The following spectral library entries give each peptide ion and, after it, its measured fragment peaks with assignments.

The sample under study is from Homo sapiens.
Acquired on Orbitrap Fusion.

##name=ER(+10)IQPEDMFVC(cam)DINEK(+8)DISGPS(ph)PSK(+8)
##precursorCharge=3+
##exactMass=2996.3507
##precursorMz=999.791
#mz	Abund	assignment
120.080	174	F immonium
129.102	27
133.042	47	C(cam) immonium
136.075	130
137.103	32
137.116	114	y1-H2O
155.126	73	y1
169.096	31
193.097	33
201.123	41	int. IS
227.102	41	int. PE
242.157	49	y2
245.076	36	int. ED
248.148	27
276.064	101	int. C(cam)D
296.159	48	b2
321.200	42	y3-H2O
339.211	313	y3
342.130	38	int. PED
375.134	61	int. VC(cam)D
389.150	29	int. C(cam)DI
408.235	33	y4-H3PO4
409.243	34	b3
436.228	51
439.716	48	b7++
505.286	93	y5-H3PO4
507.284	43	y10-H3PO4++
537.302	290	b4
556.274	32	y10++
562.307	109	y6-H3PO4
578.770	96	b9++
603.262	31	y5
628.307	48	b10++
628.822	101	y12-H3PO4++
649.340	172	y7-H3PO4
660.286	97	y6
677.819	36	y12++
685.368	83	y13-H3PO4++
726.348	32
734.354	67	y13++
742.882	35	y14-H3PO4++
747.317	137	y7
762.422	87	y8-H3PO4
763.404	77	b6
765.836	38	b12++
766.340	39	b12++ M+1
822.896	40	y15-H3PO4++
860.405	92	y8
872.418	45	y16-H3PO4++
877.445	165	y9-H3PO4
878.426	340	b7
899.908	26
924.441	31
955.790	33
957.430	61	y9-H2O
961.126	138
966.782	55
967.130	1000	precursor-H3PO4+++
973.133	40
975.429	108	y9
980.462	26
991.445	30	b8-H2O
993.783	55	precursor-H2O+++
994.429	85
1008.478	35
1009.464	284	b8
1013.555	100	y10-H3PO4
1014.928	32
1060.474	63	y18++
1069.484	154	b17++
1071.478	57
1111.528	67	y10
1126.021	36	b18++
1128.533	54	a9
1128.980	35
1129.521	46	a9 M+1
1138.525	38	b9-H2O
1142.601	78	y11-H3PO4
1156.532	317	b9
1169.541	34	b19++
1182.047	31	y21-H3PO4++
1182.544	63	y21-H3PO4++ M+1
1210.521	34
1222.557	31	y11-H2O
1227.604	78	a10
1237.588	31	b10-H2O
1238.603	38	b10-H2O M+1
1239.602	59
1240.590	30	y11
1255.601	254	b10
1256.620	258	b10 M+1
1281.086	66	b22-H3PO4++
1282.109	32
1337.595	32	y12-NH3
1354.620	66	y12
1415.626	39	b11
1484.760	39	y14-H3PO4
1530.655	181	b12
1643.740	66	b13
1644.761	81	b13 M+1
Probability correct: 99%

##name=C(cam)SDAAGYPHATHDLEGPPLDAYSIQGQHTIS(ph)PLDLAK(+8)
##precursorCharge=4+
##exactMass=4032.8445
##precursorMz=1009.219
#mz	Abund	assignment
127.086	88
133.043	330	a1
136.075	143	Y immonium
137.103	143
137.116	206	y1-H2O
155.127	288	y1
157.060	130
201.123	80	int. SI
220.075	374	a2
226.164	343	y2
235.119	106	int. PH
248.069	367	b2
274.102	87	int. SDA
326.171	162	int. PLD
327.130	85
339.248	535	y3
345.086	288	b3-H2O
345.140	117	int. SDAA
363.097	1000	b3
389.112	81
406.139	110	a4
423.223	150	int. PPLD
434.134	432	b4
454.275	281	y4
460.150	124
477.176	133	a5
505.171	237	b5
526.244	95
562.193	121	b6
623.213	97
659.288	205	int. PHATHD
664.411	825	y6
665.878	90
692.273	191	b13++
697.263	91	a7
707.247	90	b7-H2O
725.255	237	b7
726.352	79
733.432	203	y7-H3PO4
734.817	80
748.812	113	b14++
752.069	102
752.397	192
772.372	86
784.729	196	y21+++
813.342	166	b15++
831.411	221	y7
841.848	148	b16++
842.352	176	b16++ M+1
846.514	121	y8-H3PO4
879.375	123
883.505	113
890.373	111	b17++
901.417	207
916.481	87	y17-H3PO4++
947.566	169	y9-H3PO4
948.549	84
958.442	231
959.429	115
965.474	97	y17++
974.480	97
974.995	80
976.452	120
981.564	225
985.472	110
992.205	142
992.510	128
1022.992	98	y18++
1023.465	97
1045.536	152	y9
1064.488	81
1065.523	94
1071.212	109
1071.543	261
1079.068	203	y20-H3PO4++
1084.615	106	y10-H3PO4
1088.973	87
1098.530	78
1104.203	230
1121.498	123
1127.592	227	y21-H3PO4++
1128.087	376	y21-H3PO4++ M+1
1144.567	147
1156.107	191	y22-H3PO4++
1168.576	159
1176.582	135	y21++
1177.577	225
1178.535	93
1182.587	125	y10
1192.570	90
1201.244	81
1205.073	108
1230.940	81
1269.684	167
1270.656	107
1275.603	88
1367.673	134	y12
1380.678	109
1625.644	80	b15
1682.671	93	b16
Probability correct: 99%

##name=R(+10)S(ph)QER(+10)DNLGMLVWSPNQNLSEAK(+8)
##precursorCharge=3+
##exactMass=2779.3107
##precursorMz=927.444
#mz	Abund	assignment
129.101	40
130.064	49
137.102	68
137.115	152	y1-H2O
155.126	127	y1
159.090	105	W immonium
185.126	43
212.101	45	int. PN
226.163	234	y2
327.166	41
334.114	69	b2
337.195	66	y3-H2O
340.160	66	int. PNQ
355.205	55	y3
387.689	82	b6-H3PO4++
436.681	42	b6++
442.237	188	y4
444.710	41	b7-H3PO4++
454.204	64	int. PNQN
487.255	58
493.700	84	b7++
501.254	57	b8-H3PO4++
504.762	160	y9++
529.764	105	b9-H3PO4++
536.245	72
550.246	93	b8++
555.321	77	y5
567.287	57	int. PNQNL
578.254	43
578.753	321	b9++
581.288	112
586.769	61
595.285	225	b10-H3PO4++
600.764	93
606.275	44
630.277	128
637.311	48
637.829	193
643.316	40
643.779	73
644.274	489	b10++
651.328	66
651.827	521	b11-H3PO4++
654.319	57	int. PNQNLS
657.307	70
669.364	99	y6
686.823	122
687.354	170
692.323	44
692.822	46
700.316	63
700.818	649	b11++
701.347	668
710.358	48
736.352	100
741.346	43	b12-H2O++
742.357	76
749.851	61
750.349	392	b12++
772.403	60
780.402	127	y7-NH3
794.400	229	b13-H3PO4++
797.423	56	y7
828.909	171
837.408	55
837.916	267	b14-H3PO4++
843.389	89	b13++
877.904	76	b14-H2O++
886.910	62	b14++
888.781	94
894.449	165
894.784	1000	precursor-H3PO4+++
900.786	114
911.467	89	y8
922.457	45
943.463	73	b16-H3PO4++
978.463	41
991.491	80	y9-NH3
992.480	47	y9-NH3 M+1
1007.499	108	b17-H3PO4++
1008.518	718	y9
1063.460	61
1064.500	130
1078.521	56	y10-NH3
1095.551	509	y10
1107.056	61
1113.506	41	b18++
1121.055	66	b19-H3PO4++
1156.539	55
1164.575	43	b20-H3PO4++
1165.570	57
1215.104	49	y21-H2O++
1229.093	140	b21-H3PO4++
1264.613	104	y11-NH3
1274.112	45
1274.634	53
1281.630	450	y11
1380.697	139	y12
1401.686	57
1493.778	44	y13
Probability correct: 99%

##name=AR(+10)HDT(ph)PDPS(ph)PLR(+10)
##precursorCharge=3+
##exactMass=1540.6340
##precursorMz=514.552
#mz	Abund	assignment
129.102	19
167.081	39
185.091	28	int. PD-CO
185.127	89	y1
188.110	15	b3++
195.075	15
209.630	29
213.086	127	int. PD
221.126	51	b2-NH3
238.153	60	b2
245.623	66	b4++
246.643	15
253.093	19	int. HD
265.058	31	int. PS(ph)
265.146	14
273.144	21
278.136	22
281.172	37	y5-H3PO4++
286.641	16
287.142	341	b5-H3PO4++
290.177	37
296.123	29
298.211	16	y2
312.663	29
321.166	29
321.670	218
322.132	16
329.661	23
330.161	383	y5++
335.173	10
335.668	85	b6-H3PO4++
336.130	90	b5++
357.190	27
370.160	16
370.176	16
375.212	63	b3
375.661	14
377.249	18	y3-H2O
384.175	41
384.665	19
387.213	21	y7-H3PO4++
392.239	16
392.680	34
393.181	510	b7-H3PO4++
394.262	17
395.264	268	y3
402.188	15
406.179	12
411.151	24
421.734	12
436.201	36	y7++
442.170	216	b7++
443.231	20
448.899	14
449.234	193
455.236	28
464.285	67	y4-H3PO4
464.754	15
467.211	10
471.326	12
472.222	11
474.264	20
475.889	38
476.219	60
481.893	98	precursor-H3PO4+++
486.244	16
489.240	12
490.239	161	b4
490.451	12
492.280	205
525.210	20	b9-H3PO4++
529.283	22
531.323	12
543.322	28
547.291	15
548.209	12
555.261	24
560.337	67
561.337	1000	y5-H3PO4
562.261	16	y4
572.269	27
573.276	451	b5-H3PO4
575.260	26
579.348	47
591.291	12
659.314	145	y5
669.343	10
671.252	14	b5
676.363	47	y6-H3PO4
686.347	41
704.359	13
713.378	17
767.339	31
773.416	43	y7-H3PO4
774.343	13	y6
784.334	23
785.355	208	b7-H3PO4
803.366	25
871.397	14	y7
883.330	61	b7
Probability correct: 99%